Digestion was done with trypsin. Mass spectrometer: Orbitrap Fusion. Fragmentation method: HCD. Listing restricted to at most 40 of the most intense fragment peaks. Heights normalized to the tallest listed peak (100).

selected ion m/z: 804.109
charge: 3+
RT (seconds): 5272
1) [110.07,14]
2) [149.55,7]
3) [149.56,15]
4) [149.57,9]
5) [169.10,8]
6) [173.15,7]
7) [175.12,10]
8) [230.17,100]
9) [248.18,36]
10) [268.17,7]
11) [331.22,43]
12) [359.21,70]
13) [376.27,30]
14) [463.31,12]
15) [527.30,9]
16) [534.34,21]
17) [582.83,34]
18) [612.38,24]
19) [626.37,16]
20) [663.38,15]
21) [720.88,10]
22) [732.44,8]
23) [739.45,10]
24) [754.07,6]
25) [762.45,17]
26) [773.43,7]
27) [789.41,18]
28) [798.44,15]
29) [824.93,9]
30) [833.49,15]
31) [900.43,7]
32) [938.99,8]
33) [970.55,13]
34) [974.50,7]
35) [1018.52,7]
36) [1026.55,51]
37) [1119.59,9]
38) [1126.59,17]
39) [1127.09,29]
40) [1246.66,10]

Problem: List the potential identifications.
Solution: [TMT6plex]-EPAVIGRPDFEHAVEASK[TMT6plex] (99%)

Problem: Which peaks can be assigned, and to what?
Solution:
- 110.07: imm H
- 169.10: internal-PA
- 230.17: intact tag
- 268.17: internal-PAV
- 331.22: a1
- 359.21: b1
- 376.27: y1
- 463.31: y2
- 527.30: b3
- 534.34: y3
- 582.83: b9²⁺
- 626.37: b4
- 663.38: y4
- 720.88: b11²⁺
- 739.45: b5
- 762.45: y5
- 789.41: b12²⁺
- 798.44: precursor-NH3³⁺
- 824.93: b13²⁺
- 833.49: y6
- 938.99: b15²⁺
- 970.55: y7
- 974.50: b16²⁺
- 1026.55: y17²⁺
- 1246.66: y9

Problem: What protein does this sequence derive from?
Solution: Nebulette (NEBL, A0A8D1UAW1), residues 207 to 224; the same sequence is also encoded elsewhere (other genes: 18).

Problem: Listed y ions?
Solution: y1, y2, y3, y4, y5, y6, y7, y9 and y17.

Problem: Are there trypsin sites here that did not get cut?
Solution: There are none.

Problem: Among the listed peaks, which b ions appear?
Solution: b1, b3, b4, b5, b9, b11, b12, b13, b15 and b16.